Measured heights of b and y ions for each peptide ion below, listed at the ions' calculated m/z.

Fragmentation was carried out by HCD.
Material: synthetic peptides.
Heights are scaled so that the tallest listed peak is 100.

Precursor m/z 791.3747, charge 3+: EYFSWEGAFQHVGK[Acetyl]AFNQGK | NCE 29
147.1128 6 y1
204.1343 18 y2
293.1132 48 b2
332.1928 9 y3
440.1816 9 b3
446.2358 16 y4
564.3015 12 y10^2
593.3042 16 y5
664.3413 20 y6
701.8649 20 y12^2
737.3835 18 y13^2
765.8942 100 y14^2
830.4155 64 y15^2
834.4468 6 y7
891.4683 53 y8
923.4552 47 y16^2
966.9712 67 y17^2
990.5367 23 y9
1040.5054 44 y18^2
1127.5956 21 y10

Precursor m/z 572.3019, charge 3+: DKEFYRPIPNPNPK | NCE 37
147.1128 20 y1
244.1292 13 b2
244.1656 100 y2
333.6821 3 y6^2
358.2085 3 y3
373.1718 14 b3
420.2060 3 b6^2
455.2613 25 y4
468.7323 2 b7^2
516.8011 3 y9^2
520.2402 2 b4
525.2744 9 b8^2
569.3042 5 y5
573.8007 6 b9^2
598.3328 7 y10^2
630.8222 9 b10^2
666.3569 21 y6
671.8669 23 y11^2
679.3486 2 b11^2
736.3882 27 y12^2
779.4410 5 y7
839.4046 2 b6
876.4938 6 y8
1049.5415 7 b8
1146.5942 2 b9
1260.6372 7 b10

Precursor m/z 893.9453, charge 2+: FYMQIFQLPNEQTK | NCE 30
147.1128 3 y1
248.1605 5 y2
311.1390 45 b2
376.2191 5 y3
442.1795 11 b3
505.2617 5 y4
570.2381 21 b4
619.3046 4 y5
683.3221 11 b5
716.3574 100 y6
829.4414 36 y7
957.5000 15 y8
1071.5332 3 b8
1104.5684 58 y9
1217.6525 24 y10
1345.7111 6 y11
1476.7516 5 y12

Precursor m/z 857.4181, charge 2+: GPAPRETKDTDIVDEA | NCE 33
155.0815 22 b2
226.1186 18 b3
334.1245 7 y3
433.1929 4 y4
476.7460 10 b9^2
527.2698 18 b10^2
584.7833 100 b11^2
641.3253 48 b12^2
690.8595 21 b13^2
709.3628 9 b7
748.3730 43 b14^2
812.8943 9 b15^2
837.4577 10 b8
952.4847 22 b9
1053.5323 6 b10
1168.5593 37 b11
1281.6433 13 b12
1380.7118 6 b13

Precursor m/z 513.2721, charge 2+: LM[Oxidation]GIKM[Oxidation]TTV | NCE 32
118.0863 46 y1
219.1339 62 y2
261.1267 65 b2
318.1482 50 b3
431.2323 27 b4
454.7326 8 b8^2
456.7301 8 y8^2
467.2170 12 y4
559.3272 12 b5
595.3120 54 y5
706.3626 12 b6
708.3961 8 y6
765.4175 100 y7
807.4103 23 b7
908.4580 15 b8
912.4529 27 y8

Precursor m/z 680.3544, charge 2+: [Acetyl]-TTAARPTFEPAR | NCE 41
175.1190 100 y1
245.1132 10 b2
316.1503 43 b3
343.2088 84 y3
387.1874 13 b4
409.2138 6 y7^2
472.2514 8 y4
543.2885 26 b5
619.3198 9 y5
720.3675 12 y6
741.3890 10 b7
817.4203 82 y7
888.4574 12 b8
1017.5000 41 b9
1185.5898 3 b11

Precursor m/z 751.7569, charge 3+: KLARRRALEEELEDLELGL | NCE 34
132.1019 40 y1
189.1234 59 y2
242.1863 3 b2
302.2074 14 y3
469.3245 6 b4
547.8489 10 b9^2
612.3702 11 b10^2
676.8915 14 b11^2
733.4335 6 b12^2
797.9548 28 b13^2
855.4683 100 b14^2
912.0103 24 b15^2
976.5316 76 b16^2
1033.0736 8 b17^2
1061.5844 10 b18^2

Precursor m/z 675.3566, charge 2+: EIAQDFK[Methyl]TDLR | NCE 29
175.1190 4 y1
243.1339 7 b2
288.2030 100 y2
314.1711 1 b3
397.2320 8 y6^2
504.2776 3 y4
518.7747 3 y8^2
554.2933 24 y9^2
557.2566 3 b5
610.8353 8 y10^2
646.3882 2 y5
793.4567 11 y6
908.4836 9 y7
1036.5422 7 y8
1062.5103 70 b9
1107.5793 13 y9

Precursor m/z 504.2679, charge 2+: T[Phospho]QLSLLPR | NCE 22
175.1190 2 y1
272.1717 29 y2
310.0799 13 b2
349.7316 3 y6^2
385.2558 26 y3
413.7609 14 y7^2
423.1639 10 b3
498.3398 18 y4
510.1960 2 b4
585.3719 100 y5
698.4559 90 y6
826.5145 21 y7

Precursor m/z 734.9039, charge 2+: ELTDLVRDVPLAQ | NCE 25
147.0764 10 y1
218.1135 16 y2
243.1339 6 b2
428.2504 51 y4
521.2824 18 b9^2
569.8088 32 b10^2
572.2926 4 b5
626.3508 24 b11^2
661.8694 24 b12^2
798.4468 6 y7
897.5153 6 y8
942.4891 12 b8
1041.5575 100 b9
1226.6740 4 y11
1251.6943 25 b11
1322.7314 25 b12